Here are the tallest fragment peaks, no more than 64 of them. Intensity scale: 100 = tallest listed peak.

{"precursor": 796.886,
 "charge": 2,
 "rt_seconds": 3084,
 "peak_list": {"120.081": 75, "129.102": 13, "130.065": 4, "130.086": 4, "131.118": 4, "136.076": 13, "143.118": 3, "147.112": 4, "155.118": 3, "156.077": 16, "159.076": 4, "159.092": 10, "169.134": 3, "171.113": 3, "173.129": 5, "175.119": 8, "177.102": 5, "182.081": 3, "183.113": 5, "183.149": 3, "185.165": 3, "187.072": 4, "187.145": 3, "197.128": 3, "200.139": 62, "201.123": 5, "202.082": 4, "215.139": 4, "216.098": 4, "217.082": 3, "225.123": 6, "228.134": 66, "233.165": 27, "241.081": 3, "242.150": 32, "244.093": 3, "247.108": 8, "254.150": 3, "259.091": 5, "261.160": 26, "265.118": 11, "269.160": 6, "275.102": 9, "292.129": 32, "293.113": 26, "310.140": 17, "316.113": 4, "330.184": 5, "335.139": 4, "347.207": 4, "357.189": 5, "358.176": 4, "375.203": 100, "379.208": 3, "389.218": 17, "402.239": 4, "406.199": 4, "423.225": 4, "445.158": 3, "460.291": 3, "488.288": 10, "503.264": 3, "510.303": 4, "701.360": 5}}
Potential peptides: not identified
Measured neutral mass: 1591.757 Da

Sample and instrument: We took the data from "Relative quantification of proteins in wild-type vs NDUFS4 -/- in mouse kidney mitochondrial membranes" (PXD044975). Derived from Mus musculus. Recorded for this sample: material: kidney mitochondrial membranes; genotype: Ndufs4 knockout (-/-); health: Leigh syndrome model; time: age 4-5 weeks. Enzyme used for proteolysis: trypsin. The mass spectrometer used was Q Exactive HF, with HCD as the fragmentation method.